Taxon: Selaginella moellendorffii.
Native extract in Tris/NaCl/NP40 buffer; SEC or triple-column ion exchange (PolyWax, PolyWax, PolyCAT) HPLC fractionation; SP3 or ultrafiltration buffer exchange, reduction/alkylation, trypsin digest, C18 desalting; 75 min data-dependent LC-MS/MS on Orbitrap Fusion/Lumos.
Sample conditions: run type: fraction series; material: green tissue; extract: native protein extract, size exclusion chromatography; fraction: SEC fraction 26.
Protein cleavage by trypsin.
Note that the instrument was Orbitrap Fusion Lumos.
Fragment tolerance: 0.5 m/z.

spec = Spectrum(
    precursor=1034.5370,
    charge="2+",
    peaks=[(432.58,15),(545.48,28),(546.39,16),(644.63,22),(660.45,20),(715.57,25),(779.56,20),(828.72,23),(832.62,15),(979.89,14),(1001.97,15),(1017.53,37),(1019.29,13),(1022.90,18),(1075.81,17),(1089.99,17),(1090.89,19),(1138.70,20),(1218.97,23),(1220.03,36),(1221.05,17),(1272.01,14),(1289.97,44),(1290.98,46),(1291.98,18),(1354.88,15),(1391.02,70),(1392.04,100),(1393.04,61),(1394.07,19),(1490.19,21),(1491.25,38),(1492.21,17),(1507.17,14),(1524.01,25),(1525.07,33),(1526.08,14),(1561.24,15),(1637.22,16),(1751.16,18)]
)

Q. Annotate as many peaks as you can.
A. y4+ at 432.58; y5+ at 545.48; y6+ at 644.63; b7-H2O+ at 660.45; y7+ at 715.57; b8+ at 779.56; y8+ at 828.72; b9-H2O+ at 832.62; y10+ at 1089.99; y11+ at 1218.97; y12-H2O+ at 1272.01; y12+ at 1289.97; y13+ at 1391.02; y14+ at 1490.19; b15+ at 1524.01; y15+ at 1561.24

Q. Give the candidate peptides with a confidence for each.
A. DYTGAAVTAENFLAVLLGDK
Assignment confidence: 99%

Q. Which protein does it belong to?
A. Legumain prodomain domain-containing protein (SELMODRAFT_126781, D8SWS8), residues 85 to 104 (not unique: other genes encoding it, 1).

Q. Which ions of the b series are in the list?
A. b8 and b15.

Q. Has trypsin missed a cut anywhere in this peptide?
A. No, none.

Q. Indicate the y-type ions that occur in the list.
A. y4, y5, y6, y7, y8, y10, y11, y12, y13, y14 and y15.